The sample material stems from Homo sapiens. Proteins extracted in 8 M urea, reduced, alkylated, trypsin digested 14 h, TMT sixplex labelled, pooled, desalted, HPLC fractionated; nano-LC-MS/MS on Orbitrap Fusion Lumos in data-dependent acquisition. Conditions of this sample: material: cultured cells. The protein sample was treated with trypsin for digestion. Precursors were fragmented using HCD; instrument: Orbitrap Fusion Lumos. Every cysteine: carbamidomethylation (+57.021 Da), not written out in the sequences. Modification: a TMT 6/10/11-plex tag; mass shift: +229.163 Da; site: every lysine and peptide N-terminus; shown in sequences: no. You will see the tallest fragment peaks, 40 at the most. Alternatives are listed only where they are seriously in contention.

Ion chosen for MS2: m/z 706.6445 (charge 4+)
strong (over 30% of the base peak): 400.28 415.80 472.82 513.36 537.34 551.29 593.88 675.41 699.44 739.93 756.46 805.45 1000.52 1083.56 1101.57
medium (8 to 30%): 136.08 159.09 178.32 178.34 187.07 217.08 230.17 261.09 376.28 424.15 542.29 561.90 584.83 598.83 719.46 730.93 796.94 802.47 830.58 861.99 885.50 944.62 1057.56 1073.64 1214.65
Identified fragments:
y9^2	805.45
b3	513.36
y8^2	739.93
y7^2	675.41
y3^2	415.80
y5^2	537.34
y6^2	593.88
y4^2	472.82
b4	699.44
b8	1101.57
b7	1000.52
b8-H2O	1083.56
b5	756.46
b2	400.28
b6	885.50
y3	830.58
y10^2	861.99
b9	1214.65
whole tag	230.17
y8-H2O^2	730.93
int(ME)	261.09
immonium Y	136.08
y1	376.28
y4	944.62
int(GE)	187.07
immonium W	159.09
y9-NH3^2	796.94
int(MEY)	424.15
int(DT)	217.08
Call: GIIWGEDTLMEYLENPKK (99%)
PTMs: only the fixed ones
Calculated monoisotopic mass: 2822.5497 Da
Backbone bonds with an ion: 15 of 17